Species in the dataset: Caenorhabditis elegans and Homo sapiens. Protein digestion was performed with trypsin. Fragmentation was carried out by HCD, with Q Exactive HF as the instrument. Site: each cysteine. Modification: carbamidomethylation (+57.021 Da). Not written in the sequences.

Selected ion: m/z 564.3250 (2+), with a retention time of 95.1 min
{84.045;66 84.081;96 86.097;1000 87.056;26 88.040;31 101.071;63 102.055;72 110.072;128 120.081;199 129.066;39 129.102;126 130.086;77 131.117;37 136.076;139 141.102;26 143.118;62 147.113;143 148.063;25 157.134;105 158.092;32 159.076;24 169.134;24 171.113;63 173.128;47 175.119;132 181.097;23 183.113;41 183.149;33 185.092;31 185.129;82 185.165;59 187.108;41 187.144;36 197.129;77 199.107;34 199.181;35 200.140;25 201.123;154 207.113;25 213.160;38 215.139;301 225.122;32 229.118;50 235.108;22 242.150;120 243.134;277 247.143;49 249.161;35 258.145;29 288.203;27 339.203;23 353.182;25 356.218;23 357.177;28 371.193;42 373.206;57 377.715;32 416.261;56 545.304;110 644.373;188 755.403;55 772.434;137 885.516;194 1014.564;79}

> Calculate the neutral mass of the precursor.
A neutral mass of 1126.635 Da follows from (m/z − 1.00728) × 2.

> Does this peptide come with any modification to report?
No, none.

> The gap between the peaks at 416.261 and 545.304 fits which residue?
It works out to 129.043, which fits glutamate (E) (residue mass 129.043).

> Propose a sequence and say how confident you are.
IELQVEQLR
ID confidence: 0.99

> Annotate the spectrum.
84.045,Imm-E-H2O
86.097,Imm-L/I
101.071,Imm-Q
102.055,Imm-E
158.092,y_1-NH3
175.119,y_1
201.123,int(VE-CO)
215.139,a_2
225.122,b_2-H2O
229.118,int(VE)
242.150,int(LQ)
243.134,b_2
288.203,y_2
353.182,int(ELQ-H2O)
356.218,b_3
357.177,int(QVE)
371.193,int(ELQ)
377.715,y_6-H2O++
416.261,y_3
545.304,y_4
644.373,y_5
755.403,y_6-NH3
772.434,y_6
885.516,y_7
1014.564,y_8